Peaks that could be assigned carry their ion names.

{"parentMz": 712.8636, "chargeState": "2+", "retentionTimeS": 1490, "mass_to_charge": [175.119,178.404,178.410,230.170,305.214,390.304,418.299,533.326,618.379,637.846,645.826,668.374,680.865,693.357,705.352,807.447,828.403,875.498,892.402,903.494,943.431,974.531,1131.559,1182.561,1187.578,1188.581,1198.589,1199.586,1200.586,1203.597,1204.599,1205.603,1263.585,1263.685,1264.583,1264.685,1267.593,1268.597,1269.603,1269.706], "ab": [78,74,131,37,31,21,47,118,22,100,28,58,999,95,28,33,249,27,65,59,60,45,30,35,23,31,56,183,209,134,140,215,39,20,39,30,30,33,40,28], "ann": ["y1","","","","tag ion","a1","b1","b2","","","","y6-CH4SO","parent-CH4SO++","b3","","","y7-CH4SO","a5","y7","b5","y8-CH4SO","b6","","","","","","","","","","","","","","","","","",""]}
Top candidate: [+304.2071]-LDC[+57.0215]PLAM[+15.9949]ER [high, 90%]
Modified residues: a TMTpro tag on the N-terminus, carbamidomethylation on C3 and oxidation on M7; Elemental formula: C53[13C]7H102N14[15N]2O19S2; Mass error: +0.2 ppm; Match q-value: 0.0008; Species: Homo sapiens; Measured neutral mass: 1423.713 Da; Order not fixed by the main ion series: P4-L5, M7-E8

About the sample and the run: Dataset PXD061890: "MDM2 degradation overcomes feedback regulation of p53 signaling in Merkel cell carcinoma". Origin (species): Homo sapiens. Protein digestion was performed with trypsin. The mass spectrometer used was Orbitrap Fusion Lumos, with HCD as the fragmentation method.